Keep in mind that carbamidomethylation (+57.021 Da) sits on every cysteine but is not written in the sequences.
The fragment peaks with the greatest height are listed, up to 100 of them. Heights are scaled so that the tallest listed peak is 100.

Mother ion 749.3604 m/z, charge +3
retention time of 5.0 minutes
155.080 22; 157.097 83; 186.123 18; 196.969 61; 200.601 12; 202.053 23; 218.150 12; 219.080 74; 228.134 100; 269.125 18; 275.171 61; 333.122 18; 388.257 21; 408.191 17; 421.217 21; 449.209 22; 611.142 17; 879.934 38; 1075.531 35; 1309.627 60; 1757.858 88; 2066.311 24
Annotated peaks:
b2 157.097
int. GK 186.123
y2 218.150
int. AM[+15.9949] 219.080
b3 228.134
y3 275.171
int. AM[+15.9949]N 333.122
y4 388.257
y11 1075.531
y17 1757.858
Top candidate: GVAM[+15.9949]NPVDHPHGGGNHQHIGKA
Conf.: 70%
Lower-ranked matches: GVAMNPVDHPH[+15.9949]GGGNHQHIGKA - 5%; GVAMNPVDH[+15.9949]PHGGGNHQHIGKA - 5%
Neutral mass: 2245.059 Da

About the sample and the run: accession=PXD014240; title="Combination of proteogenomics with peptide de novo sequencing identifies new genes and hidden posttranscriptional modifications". The sample originates from Sordaria macrospora. Conditions of this sample: strain: R19027 (wild type); genotype: wild type; genome: PRJNA391581; material: mycelium; time: 7 days; medium: BMM liquid medium; method: trypsin digestion, pH 8. enzyme=trypsin.